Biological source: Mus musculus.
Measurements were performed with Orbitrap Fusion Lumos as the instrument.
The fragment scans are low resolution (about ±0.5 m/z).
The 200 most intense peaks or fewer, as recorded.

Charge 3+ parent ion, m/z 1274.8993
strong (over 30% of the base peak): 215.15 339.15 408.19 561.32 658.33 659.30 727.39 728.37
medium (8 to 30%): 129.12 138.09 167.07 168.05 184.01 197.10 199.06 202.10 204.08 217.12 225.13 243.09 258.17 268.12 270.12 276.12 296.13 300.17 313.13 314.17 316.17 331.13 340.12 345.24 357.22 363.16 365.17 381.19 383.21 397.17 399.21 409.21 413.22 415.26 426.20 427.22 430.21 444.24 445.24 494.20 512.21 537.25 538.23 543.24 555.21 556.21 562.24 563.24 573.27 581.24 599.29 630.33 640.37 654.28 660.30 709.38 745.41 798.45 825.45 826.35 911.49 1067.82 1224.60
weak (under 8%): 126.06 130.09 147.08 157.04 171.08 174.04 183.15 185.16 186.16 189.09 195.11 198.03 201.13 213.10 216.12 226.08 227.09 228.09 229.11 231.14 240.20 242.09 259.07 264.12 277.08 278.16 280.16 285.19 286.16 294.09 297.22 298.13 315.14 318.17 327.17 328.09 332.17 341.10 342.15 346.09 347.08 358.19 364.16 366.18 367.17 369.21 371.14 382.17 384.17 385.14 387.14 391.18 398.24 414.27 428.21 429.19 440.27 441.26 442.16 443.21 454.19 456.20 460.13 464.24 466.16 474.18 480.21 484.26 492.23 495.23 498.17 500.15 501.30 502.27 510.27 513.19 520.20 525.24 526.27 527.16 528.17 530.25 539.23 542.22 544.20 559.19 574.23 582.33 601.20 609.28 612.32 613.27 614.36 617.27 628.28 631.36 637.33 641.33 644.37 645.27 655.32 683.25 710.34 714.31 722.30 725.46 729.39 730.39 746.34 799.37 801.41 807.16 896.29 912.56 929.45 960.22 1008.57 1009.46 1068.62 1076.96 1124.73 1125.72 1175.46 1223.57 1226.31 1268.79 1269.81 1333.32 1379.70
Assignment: no reliable match